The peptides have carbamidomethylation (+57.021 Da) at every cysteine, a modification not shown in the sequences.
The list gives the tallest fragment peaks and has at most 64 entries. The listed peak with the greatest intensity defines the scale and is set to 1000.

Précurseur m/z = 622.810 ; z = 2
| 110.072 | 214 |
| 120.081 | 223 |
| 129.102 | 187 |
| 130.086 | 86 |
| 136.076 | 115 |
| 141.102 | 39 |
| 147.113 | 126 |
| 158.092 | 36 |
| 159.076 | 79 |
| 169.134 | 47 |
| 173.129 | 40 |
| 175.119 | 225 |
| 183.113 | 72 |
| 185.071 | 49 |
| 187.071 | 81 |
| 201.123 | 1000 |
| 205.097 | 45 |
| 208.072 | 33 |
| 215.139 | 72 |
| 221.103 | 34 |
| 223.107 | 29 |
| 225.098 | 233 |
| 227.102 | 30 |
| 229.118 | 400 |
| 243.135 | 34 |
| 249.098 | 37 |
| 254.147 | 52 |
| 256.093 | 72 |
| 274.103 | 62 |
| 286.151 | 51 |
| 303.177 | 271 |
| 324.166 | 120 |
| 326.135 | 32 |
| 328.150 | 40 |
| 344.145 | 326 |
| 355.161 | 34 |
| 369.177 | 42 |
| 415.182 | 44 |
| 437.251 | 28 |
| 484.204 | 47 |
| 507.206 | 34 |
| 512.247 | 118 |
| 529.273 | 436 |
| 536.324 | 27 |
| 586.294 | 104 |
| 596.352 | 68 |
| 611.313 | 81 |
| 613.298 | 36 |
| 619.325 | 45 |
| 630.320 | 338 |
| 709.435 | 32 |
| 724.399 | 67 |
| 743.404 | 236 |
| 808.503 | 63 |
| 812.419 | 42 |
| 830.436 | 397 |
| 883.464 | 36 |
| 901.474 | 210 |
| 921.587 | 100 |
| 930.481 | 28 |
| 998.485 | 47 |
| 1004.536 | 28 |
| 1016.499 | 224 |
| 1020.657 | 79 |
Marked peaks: 175.12 -> y1, 303.18 -> y2, 529.27 -> y4, 630.32 -> y5, 743.40 -> y6, 830.44 -> y7, 901.47 -> y8, 1016.50 -> y9, 229.12 -> b2, 344.15 -> b3, 415.18 -> b4, 158.09 -> y1-NH3, 286.15 -> y2-NH3, 512.25 -> y4-NH3, 613.30 -> y5-NH3, 812.42 -> y7-H2O, 883.46 -> y8-H2O, 998.49 -> y9-H2O, 326.14 -> b3-H2O, 484.20 -> b5-H2O, 201.12 -> a2, 159.08 -> int(AS), 187.07 -> int(DA), 215.14 -> int(LT), 227.10 -> int(PE), 256.09 -> int(DAS-H2O), 274.10 -> int(DAS), 328.15 -> int(TPE), 355.16 -> int(PEQ)
Peptide call: DLDASLTPEQR - 99%
Mods: none | Elemental formula: C51H85N15O21 | Backbone bonds with an ion: 8 of 10 | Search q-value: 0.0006

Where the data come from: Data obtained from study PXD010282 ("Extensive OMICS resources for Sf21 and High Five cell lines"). Species in the dataset: Spodoptera frugiperda and Trichoplusia ni. Conditions of this sample: strain: Sf21; material: cells; extract: tryptic peptides, high pH reversed-phase prefractionated; method: MaxQuant Andromeda peak list, HCD FTMS. The digesting enzyme was trypsin. Multiply charged fragments may be listed at their singly charged m/z, since the data were charge-deconvoluted.